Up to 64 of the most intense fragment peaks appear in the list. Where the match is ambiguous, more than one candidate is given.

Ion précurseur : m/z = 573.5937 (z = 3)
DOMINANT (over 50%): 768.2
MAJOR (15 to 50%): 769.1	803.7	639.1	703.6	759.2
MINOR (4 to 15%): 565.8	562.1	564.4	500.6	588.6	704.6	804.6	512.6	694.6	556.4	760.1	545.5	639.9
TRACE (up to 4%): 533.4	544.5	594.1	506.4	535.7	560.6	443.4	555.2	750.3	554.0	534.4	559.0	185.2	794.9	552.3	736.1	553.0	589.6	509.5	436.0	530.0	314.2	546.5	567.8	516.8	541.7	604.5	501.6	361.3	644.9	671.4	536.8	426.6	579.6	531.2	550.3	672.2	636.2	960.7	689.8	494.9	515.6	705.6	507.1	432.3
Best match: LAEETSAM[+15.9949]HEATAGER - 99%
Modifications: oxidation on M8
Molecular formula: C68H111N21O29S
Monoisotopic mass: 1717.7577 Da
Error: +0.9 ppm
Explained intensity: 54%
Cleavages seen: 8 of 15
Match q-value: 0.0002
Order not fixed by the main ion series: S6-A7, H9-A11, T12-R16
Annotated peaks: 185.2 (b2), 436.0 (y8^2), 443.4 (b4), 500.6 (y9-H2O^2 or y9-NH3^2), 509.5 (y9^2), 533.4 (y5), 588.6 (y11^2), 594.1 (b11^2), 639.1 (y12^2), 703.6 (y13^2), 759.2 (y14-H2O^2 or y14-NH3^2), 768.2 (y14^2), 803.7 (y15^2)

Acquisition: The sample was obtained from Selaginella moellendorffii. Experimental condition: run type: fraction series; material: green tissue; extract: native protein extract, size exclusion chromatography; fraction: SEC fraction 03. Proteins were proteolysed with trypsin. Source instrument: Orbitrap Fusion Lumos. Low-resolution MS/MS; allow 0.5 m/z on fragment masses.